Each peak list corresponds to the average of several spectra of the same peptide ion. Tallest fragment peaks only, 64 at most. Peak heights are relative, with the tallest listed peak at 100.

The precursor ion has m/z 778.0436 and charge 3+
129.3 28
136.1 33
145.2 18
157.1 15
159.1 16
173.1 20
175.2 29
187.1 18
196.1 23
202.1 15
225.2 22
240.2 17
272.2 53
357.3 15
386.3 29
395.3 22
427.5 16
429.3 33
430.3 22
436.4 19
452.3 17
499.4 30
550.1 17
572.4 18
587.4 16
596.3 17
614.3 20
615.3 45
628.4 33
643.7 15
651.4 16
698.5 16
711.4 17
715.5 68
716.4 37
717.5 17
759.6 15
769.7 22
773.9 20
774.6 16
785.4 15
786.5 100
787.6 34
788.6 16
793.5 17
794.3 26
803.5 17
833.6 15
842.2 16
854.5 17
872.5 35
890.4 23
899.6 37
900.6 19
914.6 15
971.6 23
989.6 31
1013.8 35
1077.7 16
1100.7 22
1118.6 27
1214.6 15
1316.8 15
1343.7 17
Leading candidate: HSAVGYTSSVENSNLASELNPR
Probability correct: 99%
Mods: none
Monoisotopic mass: 2331.1091 Da
Explained intensity: 58%
Bond coverage: 18 of 21
Ions assigned: immonium Y at 136.1, y1 at 175.2, b2 at 225.2, y2 at 272.2, y3 at 386.3, b4 at 395.3, b5 at 452.3, y4 at 499.4, a6 at 587.4, b6 at 615.3, y5 at 628.4, b13-H2O²⁺ at 651.4, b7-H2O or y6-NH3 at 698.5, y6 at 715.5, b15²⁺ at 773.9, b8-H2O at 785.4, y7 at 786.5, y7 iso1 at 787.6, b8 at 803.5, b9-H2O at 872.5, b9 at 890.4, y8 at 899.6, y8 iso1 at 900.6, b10-H2O at 971.6, b10 at 989.6, y9 at 1013.8, y10 at 1100.7, b11 at 1118.6, y11 at 1214.6, y12 at 1343.7

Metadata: Species: Zea mays. Acquired with HCD fragmentation. Fragment m/z values are accurate only to about 0.5.